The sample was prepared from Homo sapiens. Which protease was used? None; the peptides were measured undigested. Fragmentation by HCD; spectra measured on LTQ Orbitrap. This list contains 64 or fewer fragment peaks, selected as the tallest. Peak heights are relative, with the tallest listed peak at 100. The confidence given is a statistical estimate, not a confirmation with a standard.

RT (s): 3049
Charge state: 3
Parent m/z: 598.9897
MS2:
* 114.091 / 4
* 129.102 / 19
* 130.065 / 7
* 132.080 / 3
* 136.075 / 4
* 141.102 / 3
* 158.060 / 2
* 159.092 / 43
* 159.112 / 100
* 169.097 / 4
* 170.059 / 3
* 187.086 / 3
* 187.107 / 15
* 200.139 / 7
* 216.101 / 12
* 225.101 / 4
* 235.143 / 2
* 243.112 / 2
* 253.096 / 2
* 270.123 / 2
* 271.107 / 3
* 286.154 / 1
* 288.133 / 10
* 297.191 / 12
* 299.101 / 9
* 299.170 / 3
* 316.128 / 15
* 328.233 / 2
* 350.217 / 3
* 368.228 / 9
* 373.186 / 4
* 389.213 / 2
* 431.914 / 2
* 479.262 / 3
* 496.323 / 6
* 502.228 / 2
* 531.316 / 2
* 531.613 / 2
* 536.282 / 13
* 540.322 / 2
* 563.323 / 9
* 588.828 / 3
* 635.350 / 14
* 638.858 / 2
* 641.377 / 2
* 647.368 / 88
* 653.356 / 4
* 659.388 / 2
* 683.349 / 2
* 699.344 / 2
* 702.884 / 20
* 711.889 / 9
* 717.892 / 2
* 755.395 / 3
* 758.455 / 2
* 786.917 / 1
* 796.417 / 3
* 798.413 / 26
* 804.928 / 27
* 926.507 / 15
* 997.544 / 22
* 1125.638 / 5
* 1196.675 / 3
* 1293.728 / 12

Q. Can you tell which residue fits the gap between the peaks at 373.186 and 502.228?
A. Gap of 129.042 observed, consistent with residue mass 129.043 for glutamate (E).

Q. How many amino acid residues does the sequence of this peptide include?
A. 15 residues in total.

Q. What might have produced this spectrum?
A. SVWEPAKAKYVFRDV (confidence 99%)

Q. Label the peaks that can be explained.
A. 389.213 y3; 536.282 y4; 635.350 y5; 926.507 y7; 1125.638 y9; 563.323 y9^2; 1196.675 y10; 1293.728 y11; 647.368 y11^2; 711.889 y12^2; 804.928 y13^2; 187.107 b2; 373.186 b3; 502.228 b4; 798.413 b7; 997.544 b9; 638.858 y11-NH3^2; 702.884 y12-H2O^2; 796.417 y13-NH3^2; 169.097 b2-H2O; 159.112 a2; 200.139 internal AK; 286.154 internal VW; 288.133 internal WE-CO; 297.191 internal PAK; 316.128 internal WE; 328.233 internal KAK; 368.228 internal PAKA; 496.323 internal PAKAK; 659.388 internal PAKAKY; 136.075 immonium Y; 159.092 immonium W

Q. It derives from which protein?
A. Complement C1s subcomponent (C1S, P09871), residues 302 to 316.

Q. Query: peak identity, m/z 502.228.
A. Peak at m/z 502.228, assigned b4: the first 4 residues (SVWE), charge 1+.

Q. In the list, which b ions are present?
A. b2, b3, b4, b7 and b9.